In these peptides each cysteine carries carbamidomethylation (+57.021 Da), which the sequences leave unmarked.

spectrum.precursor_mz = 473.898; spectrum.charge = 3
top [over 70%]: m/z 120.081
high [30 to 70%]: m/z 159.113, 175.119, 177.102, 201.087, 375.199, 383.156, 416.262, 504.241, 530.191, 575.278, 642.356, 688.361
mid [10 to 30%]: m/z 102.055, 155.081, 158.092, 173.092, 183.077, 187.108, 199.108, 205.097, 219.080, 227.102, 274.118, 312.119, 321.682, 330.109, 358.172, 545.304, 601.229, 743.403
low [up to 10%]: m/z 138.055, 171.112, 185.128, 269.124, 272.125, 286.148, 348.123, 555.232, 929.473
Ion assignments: {"102.055": "a1", "158.092": "y1-NH3", "173.092": "a2", "175.119": "y1", "183.077": "b2-H2O", "185.128": "int AL", "201.087": "b2", "219.080": "int AM[+15.9949]", "272.125": "int AEA", "286.148": "y2-H2O", "312.119": "b3-H2O", "330.109": "int EAM[+15.9949]-H2O", "348.123": "int EAM[+15.9949]", "358.172": "y3-NH3", "375.199": "y3", "383.156": "b4-H2O", "504.241": "y4", "530.191": "b5-H2O", "575.278": "y5", "601.229": "b6-H2O", "688.361": "y6"}
Leading candidate: EAEAM[+15.9949]ALLAEAER [confident]
Mods: oxidation on M5 | Chemical formula: C58H98N16O23S | Calculated mass: 1418.6711 Da | Bond coverage: 6 of 12 | Protein: Alpha-soluble NSF attachment protein (NAPA, P54920) | Organism: Homo sapiens | Neutral mass: 1418.672 Da | Order taken from the database: E1-A2, E3-L7, A11-E12

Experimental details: Sample origin: Homo sapiens. Sample details: strain: HUVEC (primary human umbilical vein endothelial cells); material: endothelial cells; extract: cytoplasmic protein fraction; treatment: untreated control; method: Q Exactive, data-dependent acquisition, label-free. Digested with trypsin. Fragment ions were generated by HCD.